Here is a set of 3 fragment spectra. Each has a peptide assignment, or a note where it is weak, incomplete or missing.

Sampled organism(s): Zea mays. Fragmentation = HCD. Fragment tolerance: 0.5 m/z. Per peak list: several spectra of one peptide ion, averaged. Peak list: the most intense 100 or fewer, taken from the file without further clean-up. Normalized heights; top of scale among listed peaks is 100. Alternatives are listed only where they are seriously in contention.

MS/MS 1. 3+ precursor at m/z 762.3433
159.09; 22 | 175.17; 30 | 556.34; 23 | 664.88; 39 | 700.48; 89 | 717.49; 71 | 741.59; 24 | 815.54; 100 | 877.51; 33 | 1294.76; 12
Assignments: 175.17 -> y1, 815.54 -> y11, 877.51 -> b8, 700.48 -> b12^2, 556.34 -> y8-H2O, 159.09 -> immonium W
Peptide matches: {"APDAAWQHDM(+15.99)YPAVAAGGGGGGGR": "55%", "another sequence or form": "45%"}

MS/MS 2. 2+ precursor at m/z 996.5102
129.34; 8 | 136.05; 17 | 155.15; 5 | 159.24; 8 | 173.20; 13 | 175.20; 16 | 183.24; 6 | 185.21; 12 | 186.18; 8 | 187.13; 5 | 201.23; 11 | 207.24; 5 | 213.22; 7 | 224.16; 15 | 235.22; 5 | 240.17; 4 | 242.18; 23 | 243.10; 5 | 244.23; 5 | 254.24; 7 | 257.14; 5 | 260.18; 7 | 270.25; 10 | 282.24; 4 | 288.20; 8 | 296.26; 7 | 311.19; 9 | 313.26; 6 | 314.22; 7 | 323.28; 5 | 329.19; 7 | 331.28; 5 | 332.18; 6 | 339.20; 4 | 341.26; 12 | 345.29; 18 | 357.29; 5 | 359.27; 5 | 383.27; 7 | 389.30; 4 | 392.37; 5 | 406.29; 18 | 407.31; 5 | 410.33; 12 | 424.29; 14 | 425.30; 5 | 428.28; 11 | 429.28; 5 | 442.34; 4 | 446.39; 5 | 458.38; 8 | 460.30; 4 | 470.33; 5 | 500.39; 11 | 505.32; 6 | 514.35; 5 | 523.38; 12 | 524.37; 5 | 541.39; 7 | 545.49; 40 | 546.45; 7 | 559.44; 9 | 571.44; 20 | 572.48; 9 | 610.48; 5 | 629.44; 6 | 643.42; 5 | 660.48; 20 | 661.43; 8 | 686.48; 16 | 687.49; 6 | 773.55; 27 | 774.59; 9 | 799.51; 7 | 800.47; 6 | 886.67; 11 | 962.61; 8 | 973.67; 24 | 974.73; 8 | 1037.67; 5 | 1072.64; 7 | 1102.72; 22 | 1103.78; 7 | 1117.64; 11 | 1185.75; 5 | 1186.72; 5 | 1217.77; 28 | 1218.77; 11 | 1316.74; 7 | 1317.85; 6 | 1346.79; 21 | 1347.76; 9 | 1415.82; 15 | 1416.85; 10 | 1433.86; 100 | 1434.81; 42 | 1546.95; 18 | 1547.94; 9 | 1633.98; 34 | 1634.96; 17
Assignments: 175.20 -> y1, 288.20 -> y2, 345.29 -> y3, 458.38 -> y4, 545.49 -> y5, 660.48 -> y6, 773.55 -> y7, 886.67 -> y8, 973.67 -> y9, 1102.72 -> y10, 1217.77 -> y11, 1346.79 -> y12, 1433.86 -> y13, 1546.95 -> y14, 1633.98 -> y15, 159.24 -> b2, 260.18 -> b3, 359.27 -> b4, 446.39 -> b5, 559.44 -> b6, 270.25 -> y2-H2O, 643.42 -> y6-NH3, 1415.82 -> y13-H2O, 242.18 -> b3-H2O, 341.26 -> b4-H2O, 428.28 -> b5-H2O, 541.39 -> b6-H2O, 629.44 -> b7-NH3, 331.28 -> a4, 546.45 -> y5 isotope, 661.43 -> y6 isotope, 774.59 -> y7 isotope, 974.73 -> y9 isotope, 1103.78 -> y10 isotope, 1218.77 -> y11 isotope, 1347.76 -> y12 isotope, 1416.85 -> y13-H2O isotope, 1434.81 -> y13 isotope, 1547.94 -> y14 isotope, 1634.96 -> y15 isotope
Peptide matches: {"ASTVSISEDESILDSIGLR": "99%"}
Modified residues: none
Intensity explained: 59%

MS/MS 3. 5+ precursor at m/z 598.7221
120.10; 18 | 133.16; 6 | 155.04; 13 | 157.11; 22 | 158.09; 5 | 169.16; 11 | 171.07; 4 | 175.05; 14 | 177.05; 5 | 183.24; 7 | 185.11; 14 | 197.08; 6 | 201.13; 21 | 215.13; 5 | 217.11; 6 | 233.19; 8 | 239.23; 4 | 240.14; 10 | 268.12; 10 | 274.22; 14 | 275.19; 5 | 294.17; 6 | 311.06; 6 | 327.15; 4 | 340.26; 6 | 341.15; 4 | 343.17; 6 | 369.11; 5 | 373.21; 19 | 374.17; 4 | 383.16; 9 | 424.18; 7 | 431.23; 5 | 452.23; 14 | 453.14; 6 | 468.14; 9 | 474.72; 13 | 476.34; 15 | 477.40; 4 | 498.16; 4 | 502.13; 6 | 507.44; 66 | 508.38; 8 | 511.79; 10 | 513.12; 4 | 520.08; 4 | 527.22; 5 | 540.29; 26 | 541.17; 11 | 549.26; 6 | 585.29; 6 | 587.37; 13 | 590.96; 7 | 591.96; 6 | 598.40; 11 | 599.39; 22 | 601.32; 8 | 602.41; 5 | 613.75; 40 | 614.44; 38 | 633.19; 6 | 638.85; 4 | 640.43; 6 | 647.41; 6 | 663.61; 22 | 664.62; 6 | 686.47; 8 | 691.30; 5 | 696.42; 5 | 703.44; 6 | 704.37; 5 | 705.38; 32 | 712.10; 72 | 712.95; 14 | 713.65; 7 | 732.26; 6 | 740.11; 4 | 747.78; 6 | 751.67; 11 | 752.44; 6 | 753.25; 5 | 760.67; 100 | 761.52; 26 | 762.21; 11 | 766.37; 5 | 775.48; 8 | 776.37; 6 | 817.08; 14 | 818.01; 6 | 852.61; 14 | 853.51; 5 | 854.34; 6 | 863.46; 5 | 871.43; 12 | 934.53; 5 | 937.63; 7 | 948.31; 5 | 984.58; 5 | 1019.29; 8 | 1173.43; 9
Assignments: 175.05 -> y1, 274.22 -> y2, 373.21 -> y3, 585.29 -> y5, 476.34 -> y8^2, 511.79 -> y9^2, 540.29 -> y10^2, 613.75 -> y11^2, 663.61 -> y12^2, 712.10 -> y13^2, 760.67 -> y14^2, 507.44 -> y14^3, 817.08 -> y15^2, 852.61 -> y16^2, 937.63 -> y18^2, 185.11 -> b2, 633.19 -> b6, 732.26 -> b7, 948.31 -> b9, 1019.29 -> b10, 1173.43 -> b12, 587.37 -> b12^2, 934.53 -> y8-NH3, 468.14 -> b5-H2O, 775.48 -> b16-H2O^2, 157.11 -> a2 or y1-H2O, 120.10 -> immonium F, 374.17 -> y3 isotope
Peptide matches: {"ALEGDM(+15.99)VTDAPGIALPPVFGAPIRPDVVR": "99%"}
Modified residues: oxidation on M6
Intensity explained: 49%